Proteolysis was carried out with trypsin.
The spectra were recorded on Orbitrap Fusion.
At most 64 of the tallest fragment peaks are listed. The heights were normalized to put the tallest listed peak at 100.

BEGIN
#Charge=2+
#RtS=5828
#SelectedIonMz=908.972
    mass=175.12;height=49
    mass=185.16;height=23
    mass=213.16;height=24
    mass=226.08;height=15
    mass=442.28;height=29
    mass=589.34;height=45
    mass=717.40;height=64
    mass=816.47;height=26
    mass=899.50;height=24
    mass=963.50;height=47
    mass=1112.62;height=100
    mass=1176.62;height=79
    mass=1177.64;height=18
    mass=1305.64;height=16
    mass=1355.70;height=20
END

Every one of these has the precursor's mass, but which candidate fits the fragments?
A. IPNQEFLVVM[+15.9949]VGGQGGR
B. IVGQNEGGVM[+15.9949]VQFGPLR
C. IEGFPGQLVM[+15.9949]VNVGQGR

B (IVGQNEGGVM[+15.9949]VQFGPLR).

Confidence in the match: very high, 99%
Explained peaks: [(175.12, "y1"), (185.16, "a2"), (213.16, "b2"), (442.28, "y4"), (589.34, "y5"), (717.40, "y6"), (816.47, "y7"), (899.50, "y8-64"), (963.50, "y8"), (1112.62, "y11-64"), (1176.62, "y11"), (1305.64, "y12"), (1355.70, "y13-64")]